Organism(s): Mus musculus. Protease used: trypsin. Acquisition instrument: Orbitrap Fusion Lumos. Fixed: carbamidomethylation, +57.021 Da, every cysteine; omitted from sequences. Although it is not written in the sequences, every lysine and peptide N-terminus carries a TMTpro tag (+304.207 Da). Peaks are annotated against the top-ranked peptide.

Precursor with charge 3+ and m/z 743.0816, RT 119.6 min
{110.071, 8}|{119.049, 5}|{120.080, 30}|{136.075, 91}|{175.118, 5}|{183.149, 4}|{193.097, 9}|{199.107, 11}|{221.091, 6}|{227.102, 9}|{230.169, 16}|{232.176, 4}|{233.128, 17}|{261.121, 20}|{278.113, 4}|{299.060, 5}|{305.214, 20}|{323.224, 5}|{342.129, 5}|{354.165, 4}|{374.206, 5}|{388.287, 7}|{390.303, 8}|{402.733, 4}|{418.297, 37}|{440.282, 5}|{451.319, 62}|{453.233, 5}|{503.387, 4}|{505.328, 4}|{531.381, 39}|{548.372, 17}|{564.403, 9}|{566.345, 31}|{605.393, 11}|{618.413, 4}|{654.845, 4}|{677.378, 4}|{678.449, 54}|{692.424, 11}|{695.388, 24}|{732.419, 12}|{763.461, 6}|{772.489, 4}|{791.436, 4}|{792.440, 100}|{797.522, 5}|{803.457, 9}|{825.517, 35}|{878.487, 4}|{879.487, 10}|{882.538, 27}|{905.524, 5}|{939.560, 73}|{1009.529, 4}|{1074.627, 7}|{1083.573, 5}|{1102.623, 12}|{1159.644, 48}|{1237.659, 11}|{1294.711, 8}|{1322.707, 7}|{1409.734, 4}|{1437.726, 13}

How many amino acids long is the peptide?
The peptide has 14 residues.

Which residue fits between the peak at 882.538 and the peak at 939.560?
They sit 57.022 apart, and that matches glycine (G) (residue mass 57.021).

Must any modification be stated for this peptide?
The answer is no.

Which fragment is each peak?
y1 +K = 451.319; y2 +D = 566.345; y3 +E = 695.388; y4 +P = 792.440; y5 +L = 905.524; b1 +L = 418.297; b2 +I = 531.381; b3 +F = 678.449; b4 +F = 825.517; b5 +G = 882.538; b6 +G = 939.560; b7 +Y = 1102.623; b8 +G = 1159.644; b9 +Y = 1322.707; y3-H2O = 677.378; a1 = 390.303; a2 = 503.387; a4 = 797.522; a7 = 1074.627; a9 = 1294.711; int GY-CO = 193.097; int PE-CO = 199.107; int GY = 221.091; int PE = 227.102; int GGY = 278.113; int PED = 342.129; int YLP = 374.206; immonium F = 120.080; immonium Y = 136.075; cleaved tag = 305.214

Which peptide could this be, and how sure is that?
LIFFGGYGYLPEDK (confident, 99%)

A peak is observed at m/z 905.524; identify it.
The identity of the m/z 905.524 peak is y5: the last 5 residues (LPEDK), charge 1+.

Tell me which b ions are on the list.
b1, b2, b3, b4, b5, b6, b7, b8 and b9.

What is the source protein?
Kelch domain-containing protein 2 (Klhdc2, Q4G5Y1), residues 157 to 170 (not unique: other genes encoding it, 1).